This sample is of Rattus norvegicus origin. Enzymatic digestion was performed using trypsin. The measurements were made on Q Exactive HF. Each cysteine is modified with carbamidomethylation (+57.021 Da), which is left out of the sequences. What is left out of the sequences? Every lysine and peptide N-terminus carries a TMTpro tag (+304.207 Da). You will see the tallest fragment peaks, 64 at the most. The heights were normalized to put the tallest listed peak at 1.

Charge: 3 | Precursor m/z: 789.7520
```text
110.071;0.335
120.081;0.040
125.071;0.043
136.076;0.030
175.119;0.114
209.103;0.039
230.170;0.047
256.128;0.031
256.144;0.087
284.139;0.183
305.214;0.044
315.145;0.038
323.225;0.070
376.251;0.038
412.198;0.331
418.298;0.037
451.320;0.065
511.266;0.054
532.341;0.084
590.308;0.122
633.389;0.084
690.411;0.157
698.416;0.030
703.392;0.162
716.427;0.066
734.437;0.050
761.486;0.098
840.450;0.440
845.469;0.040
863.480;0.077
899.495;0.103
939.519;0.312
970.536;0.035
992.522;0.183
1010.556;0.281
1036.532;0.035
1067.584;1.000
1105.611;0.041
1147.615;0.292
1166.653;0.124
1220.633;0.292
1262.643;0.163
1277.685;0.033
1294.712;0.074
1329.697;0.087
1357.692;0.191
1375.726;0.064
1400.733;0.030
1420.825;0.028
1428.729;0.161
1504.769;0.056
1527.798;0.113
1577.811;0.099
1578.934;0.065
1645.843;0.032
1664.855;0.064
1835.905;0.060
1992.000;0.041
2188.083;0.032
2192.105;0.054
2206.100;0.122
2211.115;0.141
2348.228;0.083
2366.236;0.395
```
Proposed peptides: {"AGVTTEEIDHAVHLACIAR": "99%"}
Modifications: only the fixed ones
Calculated mass: 2366.2337 Da
Precursor error: +0.2 ppm
Explained intensity: 52%
Ion assignments: y7 840.45, Imm-H 110.07, y8 939.52, y10 1147.62, b9 1220.63, y9 1010.56, b10 1357.69, b7 992.52, y11 1262.64, y6 703.39, b11 1428.73, y5 590.31, y1 175.12, b12 1527.80, a10 1329.70, b3 532.34, b4 633.39, b6 863.48, b5-H2O 716.43, b13 1664.86, y12 1375.73, y16 1835.91, y13 1504.77, b5 734.44, whole tag 305.21, y18 1992.00, b8 1105.61, b6-H2O 845.47, HA internal 209.10, b1 376.25, a11 1400.73